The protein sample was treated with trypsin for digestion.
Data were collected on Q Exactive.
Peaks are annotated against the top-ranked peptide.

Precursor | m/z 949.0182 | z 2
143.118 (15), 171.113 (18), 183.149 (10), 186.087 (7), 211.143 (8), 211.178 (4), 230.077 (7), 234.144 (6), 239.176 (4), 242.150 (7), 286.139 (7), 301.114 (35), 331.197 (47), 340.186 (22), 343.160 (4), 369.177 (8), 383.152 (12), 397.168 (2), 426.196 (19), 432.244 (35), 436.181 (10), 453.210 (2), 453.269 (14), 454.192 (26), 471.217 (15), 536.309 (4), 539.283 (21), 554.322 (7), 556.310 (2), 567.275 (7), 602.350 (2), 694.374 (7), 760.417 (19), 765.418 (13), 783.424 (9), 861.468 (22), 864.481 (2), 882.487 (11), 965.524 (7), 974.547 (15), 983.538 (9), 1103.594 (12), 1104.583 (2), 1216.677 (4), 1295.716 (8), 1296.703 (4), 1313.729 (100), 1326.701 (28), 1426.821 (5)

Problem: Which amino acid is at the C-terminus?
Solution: Lysine [K].

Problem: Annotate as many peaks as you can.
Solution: 234.14 (y2+ +SK) | 331.20 (y3+ +P) | 432.24 (y4+ +T) | 602.35 (y6+ +AV) | 760.42 (y8+ +GT) | 861.47 (y9+ +T) | 974.55 (y10+ +L) | 1103.59 (y11+ +E) | 1216.68 (y12+ +L) | 1313.73 (y13+ +P) | 1426.82 (y14+ +L) | 171.11 (b2+ +GL) | 242.15 (b3+ +A) | 471.22 (b5+ +ND) | 1295.72 (y13-H2O+) | 1296.70 (y13-NH3+) | 453.21 (b5-H2O+) | 454.19 (b5-NH3+) | 567.28 (b6-NH3+) | 143.12 (a2+) | 183.15 (internal LP-CO) | 186.09 (internal AN) | 211.14 (internal LP) | 230.08 (internal ND) | 286.14 (internal TPS) | 301.11 (internal AND) | 340.19 (internal PLE) | 343.16 (internal NDL) | 453.27 (internal LPLE) | 554.32 (internal PLELT)

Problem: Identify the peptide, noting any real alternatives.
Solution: GLANDLPLELTGTAVTPSK
Reliability: secure, 99%
Lower-ranked matches: none in contention